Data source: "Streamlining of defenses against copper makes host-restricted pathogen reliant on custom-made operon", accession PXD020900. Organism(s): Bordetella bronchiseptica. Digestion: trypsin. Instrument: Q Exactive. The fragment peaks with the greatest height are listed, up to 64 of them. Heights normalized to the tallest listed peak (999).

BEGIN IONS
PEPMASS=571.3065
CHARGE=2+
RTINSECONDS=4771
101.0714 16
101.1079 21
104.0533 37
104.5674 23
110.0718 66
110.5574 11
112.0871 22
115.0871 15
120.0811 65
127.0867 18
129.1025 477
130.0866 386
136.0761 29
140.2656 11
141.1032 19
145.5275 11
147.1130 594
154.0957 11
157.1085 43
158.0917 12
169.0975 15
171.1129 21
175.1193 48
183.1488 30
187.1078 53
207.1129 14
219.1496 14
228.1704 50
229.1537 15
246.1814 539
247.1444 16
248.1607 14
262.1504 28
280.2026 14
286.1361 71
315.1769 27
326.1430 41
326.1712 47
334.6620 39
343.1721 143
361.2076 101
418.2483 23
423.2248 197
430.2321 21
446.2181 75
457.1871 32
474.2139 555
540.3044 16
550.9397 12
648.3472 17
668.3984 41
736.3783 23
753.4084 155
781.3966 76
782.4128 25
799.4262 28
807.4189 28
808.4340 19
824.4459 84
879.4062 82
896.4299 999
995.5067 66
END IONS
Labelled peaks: 147.1130 y1 +K, 246.1814 y2 +V, 361.2076 y3 +D, 668.3984 y6 +PPI, 343.1721 b3 +RGE, 474.2139 b4 +M, 286.1361 b5^2+ +P, 334.6620 b6^2+ +P, 781.3966 b7 +I, 896.4299 b8 +D, 995.5067 b9 +V, 129.1025 y1-H2O, 130.0866 y1-NH3, 228.1704 y2-H2O, 229.1537 y2-NH3, 782.4128 y7-NH3, 326.1430 b3-NH3, 457.1871 b4-NH3, 879.4062 b8-NH3, 315.1769 a3, 446.2181 a4, 753.4084 a7, 326.1712 PID internal, 423.2248 PPID internal, 101.1079 imm(K), 104.0533 imm(M), 112.0871 imm(R-NH3)
Top hit: RGEMPPIDVK, 99%
Mods: none
Formula: C49H84N14O15S
Calculated monoisotopic mass: 1140.5961 Da
Error: +2.0 ppm
Matched intensity: 85%
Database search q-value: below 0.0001
Taxon: Bordetella bronchiseptica
Order not fixed by the main ion series: R1-E3